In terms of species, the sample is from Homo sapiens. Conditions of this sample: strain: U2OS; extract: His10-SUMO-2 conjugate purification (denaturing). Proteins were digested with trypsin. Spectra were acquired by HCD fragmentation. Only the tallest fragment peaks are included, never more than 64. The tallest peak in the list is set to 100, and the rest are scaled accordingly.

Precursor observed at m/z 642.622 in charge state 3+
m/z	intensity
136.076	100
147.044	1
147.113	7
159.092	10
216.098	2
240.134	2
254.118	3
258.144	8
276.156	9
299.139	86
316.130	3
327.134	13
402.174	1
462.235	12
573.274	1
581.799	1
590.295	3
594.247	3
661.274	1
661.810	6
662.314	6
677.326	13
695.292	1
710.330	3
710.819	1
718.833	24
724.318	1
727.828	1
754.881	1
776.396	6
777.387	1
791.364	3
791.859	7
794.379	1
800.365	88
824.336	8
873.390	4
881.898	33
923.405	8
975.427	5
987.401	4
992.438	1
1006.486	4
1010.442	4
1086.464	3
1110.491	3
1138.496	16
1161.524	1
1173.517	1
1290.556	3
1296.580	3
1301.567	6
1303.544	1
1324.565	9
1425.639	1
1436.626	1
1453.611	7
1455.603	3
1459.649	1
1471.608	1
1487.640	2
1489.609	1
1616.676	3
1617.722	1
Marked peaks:
mz,ion
147.11,y1
276.16,y2
462.24,y3
590.30,y4
677.33,y5
776.40,y6
1006.49,y8
581.80,y9²⁺
661.81,y10²⁺
718.83,y11²⁺
800.37,y12²⁺
881.90,y13²⁺
327.13,b2
258.14,y2-H2O
791.36,y12-H2O²⁺
791.86,y12-NH3²⁺
873.39,y13-NH3²⁺
299.14,a2
216.10,SQ internal
316.13,WE internal
402.17,SQW internal
594.25,YNC[+57.0215]R internal
136.08,imm. Y
159.09,imm. W
662.31,y10²⁺ 13C
Peptide matches:
#1 YYYNC[+57.0215]RTEVSQWEK 99%
Mods: carbamidomethylation on C5; Calculated mass: 1924.8414 Da; Matched intensity: 79%; Protein match: WW domain-containing adapter protein with coiled-coil (WAC, Q9BTA9); Protein's organism: Homo sapiens; Measured neutral mass: 1924.844 Da